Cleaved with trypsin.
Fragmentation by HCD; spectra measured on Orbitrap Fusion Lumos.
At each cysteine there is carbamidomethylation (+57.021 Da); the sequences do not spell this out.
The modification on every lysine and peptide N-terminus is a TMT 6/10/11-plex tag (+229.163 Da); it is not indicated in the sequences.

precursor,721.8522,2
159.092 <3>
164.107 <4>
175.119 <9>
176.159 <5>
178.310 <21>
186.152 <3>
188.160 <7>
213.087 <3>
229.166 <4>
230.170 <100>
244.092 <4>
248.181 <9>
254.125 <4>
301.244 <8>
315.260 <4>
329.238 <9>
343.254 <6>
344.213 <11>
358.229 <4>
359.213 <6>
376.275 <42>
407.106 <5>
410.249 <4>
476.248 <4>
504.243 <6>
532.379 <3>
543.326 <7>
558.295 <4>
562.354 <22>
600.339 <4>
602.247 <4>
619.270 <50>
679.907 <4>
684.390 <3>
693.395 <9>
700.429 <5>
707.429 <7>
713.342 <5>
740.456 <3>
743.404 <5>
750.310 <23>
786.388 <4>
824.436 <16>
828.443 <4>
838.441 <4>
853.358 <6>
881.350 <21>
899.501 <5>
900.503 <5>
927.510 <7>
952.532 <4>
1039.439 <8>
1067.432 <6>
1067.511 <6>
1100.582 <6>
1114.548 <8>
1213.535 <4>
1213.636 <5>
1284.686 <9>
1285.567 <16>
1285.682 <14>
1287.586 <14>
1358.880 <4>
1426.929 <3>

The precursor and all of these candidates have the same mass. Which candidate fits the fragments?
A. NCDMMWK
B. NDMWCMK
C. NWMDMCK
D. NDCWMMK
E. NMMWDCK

The peptide is NCDMMWK (A).

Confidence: 0.99
Explained peaks: tag ion (230.17); b3 (619.27); y1 (376.28); b4 (750.31); y2 (562.35); b5 (881.35); y4 (824.44); b1 (344.21); y3 (693.40); a6 (1039.44); b6 (1067.43); b2 (504.24); a5 (853.36); p-NH3^2+ (713.34); internal CDM (407.11); a2 (476.25); b3-NH3 (602.25); imm(W) (159.09)